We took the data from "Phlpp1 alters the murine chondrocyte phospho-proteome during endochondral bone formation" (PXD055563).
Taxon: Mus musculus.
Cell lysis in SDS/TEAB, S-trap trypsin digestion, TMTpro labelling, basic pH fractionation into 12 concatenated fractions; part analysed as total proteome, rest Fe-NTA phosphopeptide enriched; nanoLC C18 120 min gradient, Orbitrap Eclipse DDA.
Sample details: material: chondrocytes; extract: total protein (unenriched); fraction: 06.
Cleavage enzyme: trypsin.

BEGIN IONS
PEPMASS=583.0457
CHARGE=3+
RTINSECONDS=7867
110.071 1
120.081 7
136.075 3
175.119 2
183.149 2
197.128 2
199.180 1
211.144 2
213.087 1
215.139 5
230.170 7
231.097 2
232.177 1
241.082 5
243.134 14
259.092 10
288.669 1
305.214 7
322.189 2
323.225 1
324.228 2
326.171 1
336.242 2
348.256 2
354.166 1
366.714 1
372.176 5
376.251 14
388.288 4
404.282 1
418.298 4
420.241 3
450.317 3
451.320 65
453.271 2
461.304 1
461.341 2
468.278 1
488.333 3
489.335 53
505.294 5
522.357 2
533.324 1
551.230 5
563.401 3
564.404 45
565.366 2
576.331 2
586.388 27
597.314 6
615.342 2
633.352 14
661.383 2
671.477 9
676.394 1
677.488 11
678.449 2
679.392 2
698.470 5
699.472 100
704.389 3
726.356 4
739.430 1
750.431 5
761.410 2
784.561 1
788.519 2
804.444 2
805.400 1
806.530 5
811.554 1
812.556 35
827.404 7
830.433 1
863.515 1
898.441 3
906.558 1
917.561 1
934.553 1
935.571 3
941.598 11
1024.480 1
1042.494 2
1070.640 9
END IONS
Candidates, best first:
1. [+304.2071]-ALPILEELLK[+304.2071] - 0.99
Elemental formula: C70[13C]14H145N13[15N]4O21; Error: +0.0 ppm; Intensity explained: 76%; Bond coverage: 9 of 9; From protein: Protein O-mannosyl-transferase TMTC3 (Tmtc3, Q8BRH0); Position in protein: 726-735; Taxon: Mus musculus; Neutral mass: 1746.115 Da; Order not fixed by the main ion series: none
Peak identities: 183.149 -> internal-LP-CO, 211.144 -> internal-LP, 215.139 -> internal-LE-CO, 231.097 -> internal-EE-CO, 241.082 -> internal-EE-H2O, 243.134 -> internal-LE, 259.092 -> internal-EE, 305.214 -> whole tag, 324.228 -> internal-LPI, 348.256 -> a1, 354.166 -> internal-LEE-H2O, 372.176 -> internal-LEE, 376.251 -> b1, 451.320 -> y1, 453.271 -> internal-PILE, 461.341 -> a2, 489.335 -> b2, 564.404 -> y2, 586.388 -> b3, 671.477 -> a4, 677.488 -> y3, 699.472 -> b4, 784.561 -> a5, 788.519 -> y4-H2O, 806.530 -> y4, 812.556 -> b5, 917.561 -> y5-H2O, 935.571 -> y5, 941.598 -> b6, 1070.640 -> b7